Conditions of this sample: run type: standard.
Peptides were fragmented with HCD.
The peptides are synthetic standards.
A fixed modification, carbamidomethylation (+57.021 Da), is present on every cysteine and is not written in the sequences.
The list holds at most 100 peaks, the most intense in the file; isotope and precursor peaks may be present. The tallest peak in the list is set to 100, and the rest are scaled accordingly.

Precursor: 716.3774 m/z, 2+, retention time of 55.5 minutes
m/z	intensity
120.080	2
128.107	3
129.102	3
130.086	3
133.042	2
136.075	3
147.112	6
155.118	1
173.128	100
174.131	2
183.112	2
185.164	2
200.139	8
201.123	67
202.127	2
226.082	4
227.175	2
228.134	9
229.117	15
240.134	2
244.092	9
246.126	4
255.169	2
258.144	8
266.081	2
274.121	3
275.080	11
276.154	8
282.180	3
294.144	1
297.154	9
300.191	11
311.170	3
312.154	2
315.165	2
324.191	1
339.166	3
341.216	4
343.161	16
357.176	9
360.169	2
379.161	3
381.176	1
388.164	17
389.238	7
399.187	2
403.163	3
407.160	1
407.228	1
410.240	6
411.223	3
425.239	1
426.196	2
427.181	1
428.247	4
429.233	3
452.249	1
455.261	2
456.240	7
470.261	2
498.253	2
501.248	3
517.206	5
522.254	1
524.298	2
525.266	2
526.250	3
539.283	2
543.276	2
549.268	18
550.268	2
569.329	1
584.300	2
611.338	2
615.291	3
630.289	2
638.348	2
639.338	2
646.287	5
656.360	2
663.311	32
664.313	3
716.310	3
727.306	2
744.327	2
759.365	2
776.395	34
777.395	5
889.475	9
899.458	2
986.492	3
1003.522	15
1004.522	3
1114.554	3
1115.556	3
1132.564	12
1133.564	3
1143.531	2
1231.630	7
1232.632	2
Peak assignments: 129.102: y1-H2O, 130.086: y1-NH3, 133.042: C(cam) immonium, 147.112: y1, 173.128: a2, 174.131: a2 M+1, 183.112: b2-H2O, 200.139: int NI-CO, 201.123: b2, 202.127: b2 M+1, 226.082: int EN-H2O, 227.175: int II, 228.134: int NI, 229.117: int VE, 244.092: int EN, 246.126: int CI-CO, 258.144: y2-H2O, 274.121: int CI, 275.080: int NC, 276.154: y2, 282.180: b3-H2O, 300.191: b3, 339.166: int ENI-H2O, 341.216: int NII, 343.161: int VEN, 357.176: int ENI, 388.164: int INC, 389.238: y3, 403.163: int CIE, 411.223: b4-H2O, 429.233: b4, 455.261: int NIIN, 456.240: int IVEN, 470.261: int ENII, 501.248: int IINC, 517.206: int NCIE, 525.266: b5-H2O, 526.250: b5-NH3, 543.276: b5, 549.268: y4, 550.268: y4 M+1, 638.348: b6-H2O, 639.338: b6-NH3, 646.287: y5-NH3, 656.360: b6, 663.311: y5, 664.313: y5 M+1, 759.365: y6-NH3, 776.395: y6, 777.395: y6 M+1, 889.475: y7, 986.492: y8-NH3, 1003.522: y8, 1004.522: y8 M+1, 1114.554: y9-H2O, 1115.556: y9-H2O M+1, 1132.564: y9, 1133.564: y9 M+1, 1231.630: y10, 1232.632: y10 M+1
Putative peptide: SIVENIINCIEK
Certainty: 0.99
Mods: only the fixed ones | Chemical formula: C61H106N16O21S | Monoisotopic mass: 1430.7439 Da | Backbone bonds with an ion: 10 of 11 | Precursor neutral mass: 1430.740 Da | Order not shown by the fragments: S1-I2